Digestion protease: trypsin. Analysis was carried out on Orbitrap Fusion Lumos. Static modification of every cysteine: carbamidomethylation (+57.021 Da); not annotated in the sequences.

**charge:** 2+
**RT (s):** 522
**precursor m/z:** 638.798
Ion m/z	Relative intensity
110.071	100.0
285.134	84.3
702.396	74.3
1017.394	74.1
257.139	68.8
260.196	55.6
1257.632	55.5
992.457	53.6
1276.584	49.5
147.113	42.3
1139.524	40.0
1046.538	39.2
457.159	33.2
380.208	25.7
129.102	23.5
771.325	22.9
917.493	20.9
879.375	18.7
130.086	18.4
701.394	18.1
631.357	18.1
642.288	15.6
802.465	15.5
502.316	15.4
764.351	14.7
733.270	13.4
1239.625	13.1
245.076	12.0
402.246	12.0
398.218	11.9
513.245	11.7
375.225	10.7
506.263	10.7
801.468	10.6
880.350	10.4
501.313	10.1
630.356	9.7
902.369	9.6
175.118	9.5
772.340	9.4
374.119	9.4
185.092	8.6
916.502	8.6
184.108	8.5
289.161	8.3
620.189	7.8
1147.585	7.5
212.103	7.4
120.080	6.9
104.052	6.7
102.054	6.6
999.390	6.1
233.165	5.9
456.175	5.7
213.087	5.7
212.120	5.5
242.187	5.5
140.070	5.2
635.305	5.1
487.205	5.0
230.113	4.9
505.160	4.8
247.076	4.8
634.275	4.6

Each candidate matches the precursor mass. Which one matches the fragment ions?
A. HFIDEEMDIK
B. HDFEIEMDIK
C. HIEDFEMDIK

Chosen: A (HFIDEEMDIK). The counts of b and y ions that match are 16 for A, 10 for B and 10 for C.

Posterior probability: 0.99
Annotation: imm(E) at 102.054; imm(M) at 104.052; imm(H) at 110.071; imm(F) at 120.080; y1-H2O at 129.102; y1-NH3 at 130.086; y1 at 147.113; y2-H2O at 242.187; internal DE at 245.076; internal MD at 247.076; a2 at 257.139; y2 at 260.196; b2 at 285.134; internal DEE at 374.119; y3 at 375.225; b3-H2O at 380.208; b3 at 398.218; internal IDEE at 487.205; internal DEEM at 505.160; y4 at 506.263; b4 at 513.245; y5 at 635.305; b5 at 642.288; y6 at 764.351; b6 at 771.325; y7 at 879.375; b7 at 902.369; y8 at 992.457; b8-H2O at 999.390; b8 at 1017.394; y9 at 1139.524; precursor at 1276.584